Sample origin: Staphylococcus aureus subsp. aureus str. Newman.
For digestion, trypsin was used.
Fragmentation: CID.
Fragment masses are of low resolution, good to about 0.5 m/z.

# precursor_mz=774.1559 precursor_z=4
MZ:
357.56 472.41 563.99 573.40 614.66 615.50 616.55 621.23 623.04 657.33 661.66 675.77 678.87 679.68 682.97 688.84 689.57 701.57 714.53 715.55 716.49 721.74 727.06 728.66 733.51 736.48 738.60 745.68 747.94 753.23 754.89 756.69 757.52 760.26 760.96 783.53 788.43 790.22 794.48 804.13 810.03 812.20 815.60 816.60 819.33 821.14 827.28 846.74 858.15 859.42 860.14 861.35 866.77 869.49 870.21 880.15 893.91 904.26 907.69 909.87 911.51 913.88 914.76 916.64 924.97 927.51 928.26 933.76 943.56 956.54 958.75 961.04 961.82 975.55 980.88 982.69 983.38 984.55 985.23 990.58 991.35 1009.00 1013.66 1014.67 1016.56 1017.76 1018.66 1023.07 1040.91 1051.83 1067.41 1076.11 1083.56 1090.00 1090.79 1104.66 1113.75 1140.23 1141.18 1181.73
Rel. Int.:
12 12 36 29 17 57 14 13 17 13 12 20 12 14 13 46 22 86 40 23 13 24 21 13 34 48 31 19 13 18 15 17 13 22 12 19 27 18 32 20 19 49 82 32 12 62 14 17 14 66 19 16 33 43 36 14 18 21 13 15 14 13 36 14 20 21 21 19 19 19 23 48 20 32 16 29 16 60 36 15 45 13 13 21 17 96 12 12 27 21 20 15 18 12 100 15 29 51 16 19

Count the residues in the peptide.
A total of 26 residues.

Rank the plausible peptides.
K[Label:13C(6)15N(2)]YLQEIC[Carbamidomethyl]AVDQDFVK[Label:13C(6)15N(2)]NPDVTVEAFLK[Label:13C(6)15N(2)]
How sure: very high, 99%

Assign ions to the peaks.
472.41 [b(7) 2+]; 563.99 [y(10) 2+]; 615.50 [y(5)]; 616.55 [y(5) isotope]; 714.53 [y(6)]; 715.55 [y(6) isotope]; 736.48 [b(12) 2+]; 738.60 [y(13) 2+]; 783.53 [b(6)]; 794.48 [b(20) 3+]; 810.03 [b(13) 2+]; 812.20 [y(14) 2+]; 815.60 [y(7)]; 816.60 [y(7) isotope]; 859.42 [b(14) 2+]; 869.49 [y(15) 2+]; 914.76 [y(8)]; 927.51 [b(15) 2+]; 933.76 [y(16) 2+]; 943.56 [b(7)]; 984.55 [b(16) 2+]; 991.35 [y(17) 2+]; 1014.67 [b(8)]; 1040.91 [y(18) 2+]; 1076.11 [y(19) 2+]; 1090.79 [b(18) 2+]; 1113.75 [b(9)]; 1140.23 [b(19) 2+]